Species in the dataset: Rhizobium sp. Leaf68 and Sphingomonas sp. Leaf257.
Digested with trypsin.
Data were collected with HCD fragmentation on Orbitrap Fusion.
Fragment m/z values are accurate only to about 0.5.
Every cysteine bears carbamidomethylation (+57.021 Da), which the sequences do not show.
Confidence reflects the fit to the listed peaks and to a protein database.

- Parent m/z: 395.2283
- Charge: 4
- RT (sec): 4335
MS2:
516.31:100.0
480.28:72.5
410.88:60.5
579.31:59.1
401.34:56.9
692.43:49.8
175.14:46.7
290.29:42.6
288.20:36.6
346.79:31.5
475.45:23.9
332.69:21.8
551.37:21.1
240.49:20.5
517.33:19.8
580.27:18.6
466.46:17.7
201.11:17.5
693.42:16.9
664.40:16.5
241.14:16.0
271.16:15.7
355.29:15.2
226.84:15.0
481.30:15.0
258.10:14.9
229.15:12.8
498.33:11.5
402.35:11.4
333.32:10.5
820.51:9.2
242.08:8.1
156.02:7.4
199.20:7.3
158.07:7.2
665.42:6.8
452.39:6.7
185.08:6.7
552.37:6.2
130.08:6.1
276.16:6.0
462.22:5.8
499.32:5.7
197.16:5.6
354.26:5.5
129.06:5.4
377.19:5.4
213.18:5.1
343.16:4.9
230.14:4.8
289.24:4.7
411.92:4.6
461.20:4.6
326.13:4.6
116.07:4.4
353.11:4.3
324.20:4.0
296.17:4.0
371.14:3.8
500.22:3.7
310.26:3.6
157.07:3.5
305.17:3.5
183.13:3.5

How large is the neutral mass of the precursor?
1576.884 Da; that is (m/z − 1.00728) times 4.

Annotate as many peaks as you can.
a1 129.06, y1-NH3 158.07, y1 175.14, y3^2+ 201.11, y2-NH3 271.16, y2 288.20, b4^2+ 290.29, b2-NH3 326.13, b2 343.16, b5^2+ 346.79, y3 401.34, y3 iso1 402.35, b6^2+ 410.88, b3-H2O 462.22, b7-H2O^2+ 466.46, b7^2+ 475.45, b3 480.28, b3 iso1 481.30, y4-H2O 498.33, y4 516.31, y4 iso1 517.33, a4 551.37, b4 579.31, b4 iso1 580.27, a5 664.40, b5 692.43, b5 iso1 693.42, b6 820.51

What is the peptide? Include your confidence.
RWHVIQEIDLIR (firm)

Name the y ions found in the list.
y1, y2, y3 and y4.

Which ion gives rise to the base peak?
Peak m/z 516.31 -> y4: the last 4 residues (DLIR), charge 1+.

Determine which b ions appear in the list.
b2, b3, b4, b5, b6 and b7.

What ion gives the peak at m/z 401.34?
The peak at m/z 401.34 comes from y3, that is, the last 3 residues (LIR), charge 1+.